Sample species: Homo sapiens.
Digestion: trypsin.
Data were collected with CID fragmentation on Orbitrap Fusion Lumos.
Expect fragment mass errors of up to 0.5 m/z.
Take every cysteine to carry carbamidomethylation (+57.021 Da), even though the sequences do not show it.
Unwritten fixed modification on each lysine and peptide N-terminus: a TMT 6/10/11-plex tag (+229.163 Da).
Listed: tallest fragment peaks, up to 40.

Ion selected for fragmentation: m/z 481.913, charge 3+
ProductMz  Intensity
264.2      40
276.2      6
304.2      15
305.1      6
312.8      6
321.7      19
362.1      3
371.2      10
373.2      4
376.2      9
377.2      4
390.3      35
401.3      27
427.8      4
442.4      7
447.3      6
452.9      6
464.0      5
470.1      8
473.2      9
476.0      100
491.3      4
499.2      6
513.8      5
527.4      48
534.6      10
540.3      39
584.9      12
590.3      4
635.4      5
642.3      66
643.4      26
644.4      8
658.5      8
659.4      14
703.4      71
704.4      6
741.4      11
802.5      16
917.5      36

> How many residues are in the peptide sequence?
It contains 9 residues.

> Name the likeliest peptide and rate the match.
1. FYYVDHNTR: 99%

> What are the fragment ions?
476.0 precursor-H2O+++, 703.4 b3, 642.3 y5, 527.4 y4, 264.2 y4++, 540.3 b2, 917.5 b5, 390.3 y3, 643.4 y5 isotope, 321.7 y5++, 802.5 b4, 584.9 b7++, 741.4 y6, 371.2 y6++, 534.6 y8++, 312.8 y5-H2O++, 276.2 y2, 704.4 b3 isotope, 452.9 y7++, 635.4 b8++, 373.2 y3-NH3

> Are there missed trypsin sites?
Missed sites: 0.

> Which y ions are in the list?
y2, y3, y4, y5, y6, y7 and y8.